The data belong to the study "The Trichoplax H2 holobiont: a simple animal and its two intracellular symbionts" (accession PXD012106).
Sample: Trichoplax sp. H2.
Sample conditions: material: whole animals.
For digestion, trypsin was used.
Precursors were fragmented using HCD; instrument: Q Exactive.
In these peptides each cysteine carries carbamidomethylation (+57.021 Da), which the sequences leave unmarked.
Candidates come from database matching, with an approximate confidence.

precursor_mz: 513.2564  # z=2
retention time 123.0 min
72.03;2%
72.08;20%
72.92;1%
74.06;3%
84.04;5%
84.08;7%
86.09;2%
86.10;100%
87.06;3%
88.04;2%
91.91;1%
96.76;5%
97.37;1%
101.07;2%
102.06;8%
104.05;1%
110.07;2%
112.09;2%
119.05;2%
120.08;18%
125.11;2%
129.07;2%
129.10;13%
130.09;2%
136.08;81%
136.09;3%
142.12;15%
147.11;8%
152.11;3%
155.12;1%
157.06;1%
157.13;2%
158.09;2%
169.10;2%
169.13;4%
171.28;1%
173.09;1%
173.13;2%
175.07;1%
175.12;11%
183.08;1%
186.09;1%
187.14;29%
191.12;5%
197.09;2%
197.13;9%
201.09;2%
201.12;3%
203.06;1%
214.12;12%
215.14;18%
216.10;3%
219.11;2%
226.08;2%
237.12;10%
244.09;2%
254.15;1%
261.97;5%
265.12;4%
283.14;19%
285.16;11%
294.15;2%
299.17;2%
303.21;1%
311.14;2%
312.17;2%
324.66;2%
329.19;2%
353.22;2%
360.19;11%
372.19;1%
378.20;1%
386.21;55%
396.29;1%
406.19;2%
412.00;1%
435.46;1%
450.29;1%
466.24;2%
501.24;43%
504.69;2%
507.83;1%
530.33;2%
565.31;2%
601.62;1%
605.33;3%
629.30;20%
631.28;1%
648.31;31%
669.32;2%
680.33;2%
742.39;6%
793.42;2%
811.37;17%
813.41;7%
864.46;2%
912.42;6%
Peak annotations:
| m/z | ion |
|---|---|
| 175.12 | y1 |
| 329.19 | y3 |
| 386.21 | y4 |
| 501.24 | y5 |
| 648.31 | y6 |
| 324.66 | y6^2 |
| 811.37 | y7 |
| 406.19 | y7^2 |
| 912.42 | y8 |
| 215.14 | b2 |
| 378.20 | b3 |
| 158.09 | y1-17 |
| 312.17 | y3-17 |
| 631.28 | y6-17 |
| 197.13 | b2-18 |
| 360.19 | b3-18 |
| 187.14 | a2 |
| 237.12 | TY-28 internal |
| 265.12 | TY internal |
| 283.14 | YF-28 internal |
| 311.14 | YF internal |
| 74.06 | imm T |
| 86.10 | imm L/I |
| 112.09 | imm R-17 |
| 120.08 | imm F |
| 136.08 | imm Y |
Leading candidate: LTYFN(deam)GPGR
Posterior probability: 0.99
Modified residues: deamidation on N5
Chemical formula: C47H68N12O14
Share of listed intensity explained: 66%
Protein: glutathione transferase (TRIADDRAFT_30702, B3S7H9)
Location: 6-14
Measured neutral mass: 1024.498 Da